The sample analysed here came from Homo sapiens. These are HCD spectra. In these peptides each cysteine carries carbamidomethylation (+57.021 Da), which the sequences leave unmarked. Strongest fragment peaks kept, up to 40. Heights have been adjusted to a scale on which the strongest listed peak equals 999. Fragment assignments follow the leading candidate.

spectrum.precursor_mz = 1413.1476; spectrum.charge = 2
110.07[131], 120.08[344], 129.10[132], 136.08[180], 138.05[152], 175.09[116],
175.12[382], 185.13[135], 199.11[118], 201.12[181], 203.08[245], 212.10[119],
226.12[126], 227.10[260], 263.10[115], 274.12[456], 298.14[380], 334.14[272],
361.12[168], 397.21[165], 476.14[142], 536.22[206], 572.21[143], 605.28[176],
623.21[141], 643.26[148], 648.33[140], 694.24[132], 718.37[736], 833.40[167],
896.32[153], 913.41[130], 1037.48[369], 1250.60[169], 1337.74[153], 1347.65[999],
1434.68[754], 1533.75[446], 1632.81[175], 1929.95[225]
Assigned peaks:
mz,ion
175.12,y1
605.28,y5
718.37,y6
833.40,y7
1037.48,y9
1250.60,y12
1347.65,y13
1434.68,y14
1533.75,y15
1632.81,y16
1929.95,y19
203.08,b2
274.12,b3
536.22,b5
896.32,b8
175.09,a2
199.11,int(PE-CO)
212.10,int(PGG)
227.10,int(PE)
263.10,int(FD)
298.14,int(PEA)
334.14,int(AFD)
361.12,int(DMN)
397.21,int(PEAV)
476.14,int(DMND)
120.08,Imm-F
Rank 1: MAAFDMNDPEAVVSPGGVGFDINCGVR (prob. 0.99)
Error: +6.6 ppm | Share of listed intensity explained: 80% | Bond coverage: 14 of 26 | Protein match: RNA-splicing ligase RtcB homolog (RTCB, Q9Y3I0) | Location: 99-125 | Organism: Homo sapiens | Stretches of unproven order: M1-A2, F4-D5, M6-D8, P9-A11, G16-V18, G19-F20, N23-V26